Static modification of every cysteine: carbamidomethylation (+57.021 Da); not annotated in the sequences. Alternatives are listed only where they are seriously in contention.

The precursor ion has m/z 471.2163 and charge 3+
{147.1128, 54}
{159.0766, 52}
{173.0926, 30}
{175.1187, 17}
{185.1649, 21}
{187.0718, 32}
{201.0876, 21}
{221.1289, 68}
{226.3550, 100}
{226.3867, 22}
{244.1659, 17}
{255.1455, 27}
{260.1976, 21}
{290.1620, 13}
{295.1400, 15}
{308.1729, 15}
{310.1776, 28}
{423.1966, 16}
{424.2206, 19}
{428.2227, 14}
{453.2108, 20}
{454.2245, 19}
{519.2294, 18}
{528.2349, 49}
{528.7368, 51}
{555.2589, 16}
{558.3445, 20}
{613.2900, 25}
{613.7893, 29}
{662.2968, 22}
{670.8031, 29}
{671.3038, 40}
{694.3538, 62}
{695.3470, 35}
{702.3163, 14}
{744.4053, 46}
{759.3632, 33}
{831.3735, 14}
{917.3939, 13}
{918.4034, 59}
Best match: ADGLHSEFMNYK
Probability correct: 99%
Modified residues: none; Elemental formula: C62H90N16O20S; Matched intensity: 45%; Bond coverage: 9 of 11; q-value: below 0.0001; Source protein: Leucine-rich repeat and calponin homology domain-containing protein 1 (LRCH1, Q9Y2L9); Position in protein: 404-415; Taxon: Homo sapiens
Matched peaks: y1 at 147.1128, a2 at 159.0766, b2 at 187.0718, internal GLH at 308.1729, y2 at 310.1776, internal DGLH at 423.1966, y3 at 424.2206, y8-H2O++ at 519.2294, y8++ at 528.2349, y8++ 13C at 528.7368, y4 at 555.2589, y10++ at 613.2900, y10++ 13C at 613.7893, y11++ at 670.8031, y11++ 13C at 671.3038, y6 at 831.3735, y7 at 918.4034

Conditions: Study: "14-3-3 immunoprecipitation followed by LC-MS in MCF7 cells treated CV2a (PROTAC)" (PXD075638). The sample derives from Homo sapiens. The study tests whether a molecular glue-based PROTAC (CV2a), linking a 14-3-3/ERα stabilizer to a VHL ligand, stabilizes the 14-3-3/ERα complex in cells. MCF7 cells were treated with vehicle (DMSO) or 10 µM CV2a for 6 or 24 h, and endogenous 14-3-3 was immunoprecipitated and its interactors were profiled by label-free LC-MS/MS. Conditions of this sample: strain: MCF7; material: cells; extract: pan-14-3-3 immunoprecipitation. Enzymatic digestion was performed using trypsin. Mass spectrometer: Orbitrap Exploris 480. Fragmentation method: HCD.